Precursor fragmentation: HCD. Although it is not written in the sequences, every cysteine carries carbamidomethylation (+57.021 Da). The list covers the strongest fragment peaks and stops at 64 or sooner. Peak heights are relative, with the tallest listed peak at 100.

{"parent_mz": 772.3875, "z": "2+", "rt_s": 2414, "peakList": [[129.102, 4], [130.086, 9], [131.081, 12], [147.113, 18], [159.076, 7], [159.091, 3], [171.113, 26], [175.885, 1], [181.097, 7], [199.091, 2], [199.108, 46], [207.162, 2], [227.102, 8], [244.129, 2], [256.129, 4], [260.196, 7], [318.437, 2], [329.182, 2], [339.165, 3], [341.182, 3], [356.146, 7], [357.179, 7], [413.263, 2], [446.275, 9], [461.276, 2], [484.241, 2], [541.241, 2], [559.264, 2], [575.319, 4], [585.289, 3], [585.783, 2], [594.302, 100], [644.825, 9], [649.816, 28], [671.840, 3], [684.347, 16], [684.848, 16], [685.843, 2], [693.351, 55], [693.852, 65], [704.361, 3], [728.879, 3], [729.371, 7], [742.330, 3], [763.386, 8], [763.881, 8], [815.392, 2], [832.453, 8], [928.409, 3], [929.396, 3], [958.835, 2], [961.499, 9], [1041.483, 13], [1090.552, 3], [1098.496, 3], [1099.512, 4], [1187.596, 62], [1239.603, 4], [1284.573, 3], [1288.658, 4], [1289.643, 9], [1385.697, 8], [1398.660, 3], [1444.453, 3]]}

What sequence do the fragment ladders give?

The precursor ion at m/z 772.3875 carries charge 2+, so its neutral mass is 1542.760 Da.

The y-ion series, read from the C-terminus, with a start of 19.018 (water plus a proton):
y1 147.113: +128.095 = K
y2 260.196: +113.083 = L/I
y3 446.275: +186.079 = W
y4 575.319: +129.044 = E
y5 704.361: +129.042 = E
y6 832.453: +128.092 = K
y7 961.499: +129.046 = E
y8 1090.552: +129.053 = E
y9 1187.596: +97.044 = P
y11 1385.697: +198.101 = possibly P + T
Remainder from the last y ion to MH+: 158.07 = possibly A + S, or G + T

In the b series, reading runs from the N-terminus and begins at a proton (1.007):
b2 159.076: +158.069 = possibly A + S, or G + T
b3 256.129: +97.053 = P
b4 357.179: +101.050 = T
b? 1098.496: +741.317 = an unassigned stretch
b? 1284.573: +186.077 = W
Interval from the last b ion to the full peptide (MH+ less H2O): 241.18 = possibly K + L/I

Partial sequence: [gap 158.069]PTPEEKEEWLK. L is written for L/I.

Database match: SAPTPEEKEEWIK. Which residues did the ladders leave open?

SA weighs 158.069, for the gap of 158.069.
Whole peptide: calculated 1542.757 Da, measured 1542.760.

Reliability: secure, 99%
Assignments: 147.113 y(1)+, 260.196 y(2)+, 446.275 y(3)+, 575.319 y(4)+, 704.361 y(5)+, 832.453 y(6)+, 961.499 y(7)+, 1090.552 y(8)+, 1187.596 y(9)+, 594.302 y(9)++, 644.825 y(10)++, 1385.697 y(11)+, 693.351 y(11)++, 159.076 b(2)+, 256.129 b(3)+, 357.179 b(4)+, 1098.496 b(10)+, 1284.573 b(11)+, 129.102 y(1)-H2O+, 130.086 y(1)-NH3+, 585.783 y(9)-NH3++, 684.347 y(11)-H2O++, 339.165 b(4)-H2O+, 541.241 b(10)-NH3++, 131.081 a(2)+, 329.182 a(4)+, 763.386 parent-H2O++, 171.113 PT-CO internal, 181.097 PT-H2O internal, 199.108 PT internal, 227.102 PE internal, 356.146 PEE internal, 484.241 PEEK internal, 742.330 PEEKEE internal, 159.091 immonium W, 684.848 y(11)-H2O++ 13C, 693.852 y(11)++ 13C, 763.881 parent-H2O++ 13C